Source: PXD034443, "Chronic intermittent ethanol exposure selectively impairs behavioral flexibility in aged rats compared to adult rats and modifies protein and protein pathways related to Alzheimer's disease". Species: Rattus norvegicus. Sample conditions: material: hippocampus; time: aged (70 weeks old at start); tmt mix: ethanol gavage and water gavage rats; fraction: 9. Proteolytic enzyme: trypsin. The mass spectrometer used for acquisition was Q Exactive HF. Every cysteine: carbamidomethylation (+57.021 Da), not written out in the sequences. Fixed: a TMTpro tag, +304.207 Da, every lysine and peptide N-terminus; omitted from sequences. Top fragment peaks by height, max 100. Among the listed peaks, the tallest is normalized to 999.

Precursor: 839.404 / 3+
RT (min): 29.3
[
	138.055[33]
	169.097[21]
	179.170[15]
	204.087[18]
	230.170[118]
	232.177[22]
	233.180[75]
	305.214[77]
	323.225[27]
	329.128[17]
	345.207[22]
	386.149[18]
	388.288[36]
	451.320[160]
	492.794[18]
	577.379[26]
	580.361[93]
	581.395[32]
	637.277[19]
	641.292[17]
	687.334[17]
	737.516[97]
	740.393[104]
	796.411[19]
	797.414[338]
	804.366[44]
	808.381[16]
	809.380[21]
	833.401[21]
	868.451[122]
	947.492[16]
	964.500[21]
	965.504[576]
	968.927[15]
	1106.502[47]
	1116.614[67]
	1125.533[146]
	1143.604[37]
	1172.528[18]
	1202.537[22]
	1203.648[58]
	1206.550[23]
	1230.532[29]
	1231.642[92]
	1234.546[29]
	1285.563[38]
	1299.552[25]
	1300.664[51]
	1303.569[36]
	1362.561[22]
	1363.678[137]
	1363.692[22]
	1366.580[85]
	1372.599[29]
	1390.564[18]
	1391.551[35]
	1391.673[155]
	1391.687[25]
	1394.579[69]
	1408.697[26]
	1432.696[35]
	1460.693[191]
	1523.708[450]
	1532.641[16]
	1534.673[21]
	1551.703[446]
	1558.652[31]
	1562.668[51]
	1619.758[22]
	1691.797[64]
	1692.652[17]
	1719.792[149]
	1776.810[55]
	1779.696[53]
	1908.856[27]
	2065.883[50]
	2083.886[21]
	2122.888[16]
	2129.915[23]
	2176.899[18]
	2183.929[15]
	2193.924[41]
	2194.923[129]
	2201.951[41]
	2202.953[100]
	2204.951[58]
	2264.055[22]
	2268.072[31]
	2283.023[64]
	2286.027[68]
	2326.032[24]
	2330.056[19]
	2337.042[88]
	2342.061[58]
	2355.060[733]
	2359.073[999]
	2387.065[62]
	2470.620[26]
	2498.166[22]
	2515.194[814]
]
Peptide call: KSCCSCCPAGCEK (almost certain)
Molecular formula: C82[13C]21H173N23[15N]6O32S5
Intensity explained: 42%
From protein: Metallothionein-3 (Mt3, P37361)
Neutral mass: 2515.190 Da
Identified fragments: 305.214 -> cleaved tag, 329.128 -> int CPA, 386.149 -> int CPAG, 451.320 -> y(1), 492.794 -> b(3)^2, 580.361 -> y(2), 687.334 -> b(6)-18^2, 737.516 -> b(1), 740.393 -> y(3), 797.414 -> y(4), 833.401 -> precursor-18^3, 868.451 -> y(5), 947.492 -> y(6)-18, 965.504 -> y(6), 968.927 -> b(11)^2, 1125.533 -> y(7), 1203.648 -> a(5), 1231.642 -> b(5), 1285.563 -> y(8), 1363.678 -> a(6), 1372.599 -> y(9), 1391.673 -> b(6), 1523.708 -> a(7), 1532.641 -> y(10), 1534.673 -> b(7)-17, 1551.703 -> b(7), 1691.797 -> a(9), 1692.652 -> y(11), 1719.792 -> b(9), 1776.810 -> b(10), 1779.696 -> y(12), 2065.883 -> b(12)